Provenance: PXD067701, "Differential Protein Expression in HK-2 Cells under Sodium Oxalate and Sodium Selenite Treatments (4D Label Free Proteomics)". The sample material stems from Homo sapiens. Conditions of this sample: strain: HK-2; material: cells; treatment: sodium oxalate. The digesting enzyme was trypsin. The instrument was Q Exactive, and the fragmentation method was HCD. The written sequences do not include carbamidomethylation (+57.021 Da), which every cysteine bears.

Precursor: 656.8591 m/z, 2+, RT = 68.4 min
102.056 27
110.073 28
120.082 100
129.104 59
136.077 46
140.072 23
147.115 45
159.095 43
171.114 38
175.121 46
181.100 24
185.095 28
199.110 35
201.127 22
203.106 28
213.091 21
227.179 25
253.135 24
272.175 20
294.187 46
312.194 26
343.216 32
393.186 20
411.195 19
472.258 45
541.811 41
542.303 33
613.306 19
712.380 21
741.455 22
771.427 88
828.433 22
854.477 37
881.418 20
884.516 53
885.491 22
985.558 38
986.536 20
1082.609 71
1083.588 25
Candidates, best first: {"ETPTLLWEAPR": "99%"}
Precursor mass error: +16.2 ppm; Share of listed intensity explained: 48%; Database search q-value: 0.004; From protein: Lipase maturation factor 2 (LMF2, Q9BU23); Protein's organism: Homo sapiens; Precursor neutral mass: 1311.704 Da; Specificity: one end was not made by the enzyme; Stretches of unproven order: E1-T2, L6-W7
Peak assignments: 102.06 -> a1, 159.10 -> imm W, 175.12 -> y1, 203.11 -> a2, 213.09 -> b2-18, 272.18 -> y2, 294.19 -> int PTL-18, 312.19 -> int PTL, 343.22 -> y3, 411.20 -> b4-18, 472.26 -> y4, 541.81 -> y9^2+, 542.30 -> int LLWE, 771.43 -> y6, 884.52 -> y7, 985.56 -> y8, 1082.61 -> y9